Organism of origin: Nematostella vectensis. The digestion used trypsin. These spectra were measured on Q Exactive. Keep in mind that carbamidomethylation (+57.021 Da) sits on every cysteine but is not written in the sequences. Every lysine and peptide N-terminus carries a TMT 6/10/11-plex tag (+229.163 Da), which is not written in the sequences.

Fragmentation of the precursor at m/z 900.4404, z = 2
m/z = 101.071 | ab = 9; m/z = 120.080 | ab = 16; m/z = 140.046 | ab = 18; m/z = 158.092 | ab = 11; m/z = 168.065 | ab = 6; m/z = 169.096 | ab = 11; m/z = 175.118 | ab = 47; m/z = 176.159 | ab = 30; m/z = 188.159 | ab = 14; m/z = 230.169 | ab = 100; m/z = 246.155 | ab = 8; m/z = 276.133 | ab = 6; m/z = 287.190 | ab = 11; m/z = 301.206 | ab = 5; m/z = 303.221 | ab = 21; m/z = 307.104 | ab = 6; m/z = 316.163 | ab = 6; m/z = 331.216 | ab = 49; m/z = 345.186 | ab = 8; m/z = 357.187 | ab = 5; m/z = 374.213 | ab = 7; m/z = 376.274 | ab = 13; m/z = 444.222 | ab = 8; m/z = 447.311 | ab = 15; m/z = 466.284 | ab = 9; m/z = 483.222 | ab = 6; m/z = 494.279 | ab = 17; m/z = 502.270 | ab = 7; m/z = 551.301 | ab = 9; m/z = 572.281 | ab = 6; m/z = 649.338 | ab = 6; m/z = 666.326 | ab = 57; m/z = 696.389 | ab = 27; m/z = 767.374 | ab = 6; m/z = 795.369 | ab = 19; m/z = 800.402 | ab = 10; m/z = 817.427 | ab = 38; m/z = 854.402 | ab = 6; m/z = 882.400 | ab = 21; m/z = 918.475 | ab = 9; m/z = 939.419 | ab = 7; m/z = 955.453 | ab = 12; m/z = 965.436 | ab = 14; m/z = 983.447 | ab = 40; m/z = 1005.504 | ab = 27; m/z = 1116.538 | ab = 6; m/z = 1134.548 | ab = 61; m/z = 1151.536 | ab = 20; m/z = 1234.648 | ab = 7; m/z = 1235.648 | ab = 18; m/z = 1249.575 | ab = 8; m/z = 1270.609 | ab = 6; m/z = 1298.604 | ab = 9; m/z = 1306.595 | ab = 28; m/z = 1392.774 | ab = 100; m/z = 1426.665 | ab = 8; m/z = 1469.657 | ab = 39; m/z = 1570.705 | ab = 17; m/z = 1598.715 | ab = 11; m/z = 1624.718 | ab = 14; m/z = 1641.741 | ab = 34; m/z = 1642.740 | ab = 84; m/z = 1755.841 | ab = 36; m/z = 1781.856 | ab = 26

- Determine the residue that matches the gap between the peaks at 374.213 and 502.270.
  Observed 128.057, residue mass 128.059, matched to glutamine (Q).

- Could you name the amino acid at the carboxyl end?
  Residue: arginine (R).

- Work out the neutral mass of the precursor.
  1798.866 Da, obtained as 2 × (m/z − 1.00728).

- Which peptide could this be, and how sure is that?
  TYGDESTPAFQQAR
Confidence in the match: very strong, 99%

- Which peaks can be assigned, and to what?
  230.169	whole tag
1134.548	y10
666.326	b4
331.216	b1
175.118	y1
983.447	b7
1469.657	y13
817.427	y7
1306.595	y12
1005.504	y9
303.221	a1
882.400	b6
1151.536	b9
795.369	b5
494.279	b2
120.080	immonium F
965.436	b7-H2O
955.453	a7
169.096	internal PA
158.092	y1-NH3
800.402	y7-NH3
466.284	a2
918.475	y8
1298.604	b10
551.301	b3
101.071	immonium Q
444.222	internal PAFQ
1249.575	y11
1426.665	b11
246.155	y2
374.213	y3
502.270	y4
1270.609	a10
1116.538	y10-H2O
767.374	a5
276.133	internal FQ
649.338	y5
572.281	internal PAFQQ
854.402	a6
316.163	internal PAF
357.187	y3-NH3

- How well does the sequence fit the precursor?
  m/z calculated: 900.4417. Resulting error: -1.5 ppm.

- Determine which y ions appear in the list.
  y1, y2, y3, y4, y5, y7, y8, y9, y10, y11, y12 and y13.

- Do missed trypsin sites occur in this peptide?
  Missed sites: 0.

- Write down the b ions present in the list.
  b1, b2, b3, b4, b5, b6, b7, b9, b10 and b11.